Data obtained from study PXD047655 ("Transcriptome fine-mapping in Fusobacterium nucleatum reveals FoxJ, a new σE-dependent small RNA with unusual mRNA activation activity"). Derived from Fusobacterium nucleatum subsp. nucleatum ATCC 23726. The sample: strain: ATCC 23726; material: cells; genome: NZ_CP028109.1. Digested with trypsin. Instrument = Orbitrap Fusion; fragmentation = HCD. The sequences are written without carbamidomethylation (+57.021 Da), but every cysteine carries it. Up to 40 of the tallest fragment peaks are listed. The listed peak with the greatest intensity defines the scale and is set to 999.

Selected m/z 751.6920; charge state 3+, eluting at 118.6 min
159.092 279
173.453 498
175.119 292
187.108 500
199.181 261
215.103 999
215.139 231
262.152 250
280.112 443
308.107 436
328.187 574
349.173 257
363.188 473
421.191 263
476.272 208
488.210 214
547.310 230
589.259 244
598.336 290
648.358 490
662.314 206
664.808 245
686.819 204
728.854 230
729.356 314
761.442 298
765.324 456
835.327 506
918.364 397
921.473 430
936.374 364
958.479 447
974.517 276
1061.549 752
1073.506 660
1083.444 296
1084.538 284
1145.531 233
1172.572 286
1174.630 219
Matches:
- CFITN[+0.9840]GAVASFYCITAITDK	highly likely
PTMs: deamidation on N5
Molecular formula: C100H153N23O32S2
Share of listed intensity explained: 28%
Protein match: Acyl-CoA dehydrogenase, C-terminal domain protein (acdA, D5REL3)
Residues: 153-172
Observed mass: 2252.054 Da
Annotation:
280.112  a(2)
308.107  b(2)
363.188  y(3)
421.191  b(3)
476.272  y(4)
547.310  y(5)
648.358  y(6)
761.442  y(7)
765.324  b(7)
921.473  y(8)
1084.538  y(9)